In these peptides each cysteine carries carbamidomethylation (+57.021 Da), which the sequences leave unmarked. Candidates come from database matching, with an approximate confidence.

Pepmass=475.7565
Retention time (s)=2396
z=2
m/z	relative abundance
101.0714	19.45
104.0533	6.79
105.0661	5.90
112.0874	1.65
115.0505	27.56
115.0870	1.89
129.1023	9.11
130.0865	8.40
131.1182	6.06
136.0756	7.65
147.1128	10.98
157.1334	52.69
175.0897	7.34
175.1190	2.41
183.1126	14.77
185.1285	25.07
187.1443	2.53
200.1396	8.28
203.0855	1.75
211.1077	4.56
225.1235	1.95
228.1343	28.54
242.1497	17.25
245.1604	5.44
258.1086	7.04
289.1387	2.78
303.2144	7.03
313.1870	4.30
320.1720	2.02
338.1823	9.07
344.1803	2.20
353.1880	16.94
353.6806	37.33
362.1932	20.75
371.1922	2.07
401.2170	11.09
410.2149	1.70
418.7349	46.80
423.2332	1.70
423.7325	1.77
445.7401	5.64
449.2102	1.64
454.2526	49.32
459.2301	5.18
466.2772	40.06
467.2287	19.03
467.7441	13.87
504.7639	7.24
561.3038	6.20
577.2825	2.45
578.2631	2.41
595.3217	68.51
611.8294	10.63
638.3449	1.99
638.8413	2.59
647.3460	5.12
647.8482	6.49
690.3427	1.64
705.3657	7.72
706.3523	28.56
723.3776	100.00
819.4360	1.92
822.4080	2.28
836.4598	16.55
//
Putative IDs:
1. [+43.0058]-ALQEYRK	likely, 75%
Measured neutral mass: 949.498 Da
Ions assigned: y5 (723.3776) | y4 (595.3217) | y6 2+ (418.7349) | y3 (466.2772) | y5-NH3 2+ (353.6806) | y5-NH3 (706.3523) | b2 (228.1343) | b1 (115.0505) | y5 2+ (362.1932) | imm(Q) (101.0714) | b4-H2O (467.2287) | LQ internal (242.1497) | y5-H2O 2+ (353.1880) | y6 (836.4598) | y1 (147.1128) | y1-H2O (129.1023) | b3-H2O (338.1823) | y1-NH3 (130.0865) | a2 (200.1396) | y5-H2O (705.3657) | imm(Y) (136.0756) | QE internal (258.1086) | y2 (303.2144) | LQE internal (371.1922) | YR internal (320.1720) | y6-NH3 (819.4360) | imm(R-NH3) (112.0874)

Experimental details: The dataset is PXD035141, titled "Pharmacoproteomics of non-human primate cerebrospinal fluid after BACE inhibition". The sample was taken from Macaca mulatta. Experimental condition: material: cerebrospinal fluid. The sample was digested using trypsin. Instrument = Q Exactive; fragmentation = HCD.